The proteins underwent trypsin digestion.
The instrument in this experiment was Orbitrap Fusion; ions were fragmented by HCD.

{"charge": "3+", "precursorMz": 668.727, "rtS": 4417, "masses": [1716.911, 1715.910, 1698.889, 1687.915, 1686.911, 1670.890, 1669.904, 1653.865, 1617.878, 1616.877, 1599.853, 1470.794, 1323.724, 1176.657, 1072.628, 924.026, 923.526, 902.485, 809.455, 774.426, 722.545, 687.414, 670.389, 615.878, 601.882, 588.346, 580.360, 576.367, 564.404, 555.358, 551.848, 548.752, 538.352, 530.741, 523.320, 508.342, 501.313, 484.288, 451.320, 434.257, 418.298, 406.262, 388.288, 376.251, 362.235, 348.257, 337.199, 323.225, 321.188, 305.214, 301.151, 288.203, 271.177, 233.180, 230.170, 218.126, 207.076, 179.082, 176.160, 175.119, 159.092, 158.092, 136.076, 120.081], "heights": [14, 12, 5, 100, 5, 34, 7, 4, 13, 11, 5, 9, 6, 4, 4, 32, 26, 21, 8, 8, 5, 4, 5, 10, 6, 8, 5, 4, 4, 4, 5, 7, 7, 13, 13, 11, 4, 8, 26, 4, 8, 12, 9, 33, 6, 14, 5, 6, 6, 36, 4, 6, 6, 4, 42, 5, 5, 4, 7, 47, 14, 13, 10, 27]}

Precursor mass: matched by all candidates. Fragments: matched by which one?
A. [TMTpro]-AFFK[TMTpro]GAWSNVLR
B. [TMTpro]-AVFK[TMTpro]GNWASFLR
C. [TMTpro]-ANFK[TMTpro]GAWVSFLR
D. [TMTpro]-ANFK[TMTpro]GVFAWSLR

Choice A ([TMTpro]-AFFK[TMTpro]GAWSNVLR). Matched b and y ion counts: 13 for A, 3 for B, 3 for C and 3 for D.

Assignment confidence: 0.99
Peaks accounted for: 175.119 (y_1); 305.214 (cleaved tag); 376.251 (b_1); 120.081 (Imm-F); 902.485 (y_8); 159.092 (Imm-W); 348.257 (a_1); 158.092 (y_1-NH3); 523.320 (b_2); 615.878 (b_6^2+); 588.346 (y_5); 809.455 (b_9^2+); 484.288 (y_4-NH3); 774.426 (y_6); 288.203 (y_2); 271.177 (y_2-NH3); 580.360 (b_5^2+); 670.389 (b_3); 551.848 (b_4^2+); 501.313 (y_4); 301.151 (internal-SNV)